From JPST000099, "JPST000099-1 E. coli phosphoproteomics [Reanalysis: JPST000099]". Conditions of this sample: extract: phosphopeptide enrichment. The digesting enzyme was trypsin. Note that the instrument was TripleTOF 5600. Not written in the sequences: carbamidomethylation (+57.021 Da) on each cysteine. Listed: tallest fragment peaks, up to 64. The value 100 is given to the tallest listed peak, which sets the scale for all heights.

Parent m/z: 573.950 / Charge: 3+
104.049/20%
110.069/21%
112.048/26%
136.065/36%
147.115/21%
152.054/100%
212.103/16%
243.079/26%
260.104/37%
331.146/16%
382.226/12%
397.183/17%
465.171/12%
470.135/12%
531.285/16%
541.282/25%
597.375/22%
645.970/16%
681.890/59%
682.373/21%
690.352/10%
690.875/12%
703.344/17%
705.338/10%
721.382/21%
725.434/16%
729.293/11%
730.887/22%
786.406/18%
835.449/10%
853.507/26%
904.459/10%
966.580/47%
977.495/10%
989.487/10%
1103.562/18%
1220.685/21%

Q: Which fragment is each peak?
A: 147.115 y1 | 597.375 y5 | 725.434 y6 | 966.580 y8 | 331.146 b3 | 1220.685 y11-H3PO4 | 243.079 b2-NH3

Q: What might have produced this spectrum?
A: MQAAS(ph)GQLQQSHLLK (prob. 99%)

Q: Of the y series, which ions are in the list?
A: y1, y5, y6 and y8.

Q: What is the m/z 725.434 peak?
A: The peak at m/z 725.434 belongs to y6, i.e. the last 6 residues (QSHLLK), charge 1+.

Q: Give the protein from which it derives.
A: Large ribosomal subunit protein uL29 (rpmC, P0A7M8), residues 30 to 44.